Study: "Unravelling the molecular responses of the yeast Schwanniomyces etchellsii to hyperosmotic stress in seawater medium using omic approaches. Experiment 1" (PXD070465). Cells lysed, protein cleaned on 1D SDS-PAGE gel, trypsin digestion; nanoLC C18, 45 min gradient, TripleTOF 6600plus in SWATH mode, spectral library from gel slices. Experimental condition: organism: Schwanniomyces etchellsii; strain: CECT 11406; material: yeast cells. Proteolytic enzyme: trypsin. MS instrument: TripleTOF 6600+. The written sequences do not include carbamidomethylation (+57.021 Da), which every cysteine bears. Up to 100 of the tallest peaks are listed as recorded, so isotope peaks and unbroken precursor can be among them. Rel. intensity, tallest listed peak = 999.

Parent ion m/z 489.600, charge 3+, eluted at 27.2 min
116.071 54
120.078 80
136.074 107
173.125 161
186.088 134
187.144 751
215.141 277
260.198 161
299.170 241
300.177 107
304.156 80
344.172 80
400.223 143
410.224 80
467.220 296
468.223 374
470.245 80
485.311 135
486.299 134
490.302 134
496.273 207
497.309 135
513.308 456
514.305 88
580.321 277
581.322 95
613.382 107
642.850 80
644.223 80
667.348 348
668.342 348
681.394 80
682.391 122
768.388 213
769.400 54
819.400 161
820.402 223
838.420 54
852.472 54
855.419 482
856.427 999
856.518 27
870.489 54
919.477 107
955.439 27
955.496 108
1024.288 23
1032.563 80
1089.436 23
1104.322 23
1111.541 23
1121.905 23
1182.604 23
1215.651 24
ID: TLANLVSTSLYER
Conf.: 0.99
PTMs: none | Share of listed intensity explained: 50% | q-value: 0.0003 | Residues whose order the peaks leave open: T1-L2, A3-N4, E12-R13
Peak assignments: Imm-Y (136.074); int. AN (186.088); a2 (187.144); b2 (215.141); int. LAN (299.170); y2 (304.156); b4 (400.223); y3 (467.220); a5 (485.311); b5-NH3 (496.273); b5 (513.308); y4 (580.321); y4 iso1 (581.322); y5 (667.348); b7-H2O (681.394); b7-NH3 (682.391); y6 (768.388); y7 (855.419)